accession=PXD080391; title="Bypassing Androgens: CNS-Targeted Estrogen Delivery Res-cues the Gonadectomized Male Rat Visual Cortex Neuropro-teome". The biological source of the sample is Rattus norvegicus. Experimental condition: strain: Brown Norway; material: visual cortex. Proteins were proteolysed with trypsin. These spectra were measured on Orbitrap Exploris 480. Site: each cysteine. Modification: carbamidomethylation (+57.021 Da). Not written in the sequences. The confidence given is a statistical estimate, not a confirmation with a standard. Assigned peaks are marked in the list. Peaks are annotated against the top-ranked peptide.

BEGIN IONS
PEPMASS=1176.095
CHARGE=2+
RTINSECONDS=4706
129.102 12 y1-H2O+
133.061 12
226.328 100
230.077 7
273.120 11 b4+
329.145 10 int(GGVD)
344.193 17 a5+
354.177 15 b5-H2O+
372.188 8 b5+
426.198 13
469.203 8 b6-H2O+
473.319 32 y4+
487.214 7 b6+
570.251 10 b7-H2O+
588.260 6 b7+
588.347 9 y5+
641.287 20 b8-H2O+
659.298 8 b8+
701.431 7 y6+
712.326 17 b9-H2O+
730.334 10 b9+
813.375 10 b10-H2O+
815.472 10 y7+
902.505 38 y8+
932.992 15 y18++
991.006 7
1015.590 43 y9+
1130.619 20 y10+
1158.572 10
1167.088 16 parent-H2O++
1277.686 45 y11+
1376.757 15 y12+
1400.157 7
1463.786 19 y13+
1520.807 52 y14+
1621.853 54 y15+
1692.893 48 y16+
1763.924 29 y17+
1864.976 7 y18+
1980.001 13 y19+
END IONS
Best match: GTGGVDTAATGSVFDISNLDRLGK
Confidence: almost certain
Modified residues: none
Monoisotopic mass: 2350.1765 Da
Intensity explained: 80%
Source protein: Creatine kinase U-type, mitochondrial (Ckmt1, Q5BJT9)
Position in protein: 355-378
Taxon: Rattus norvegicus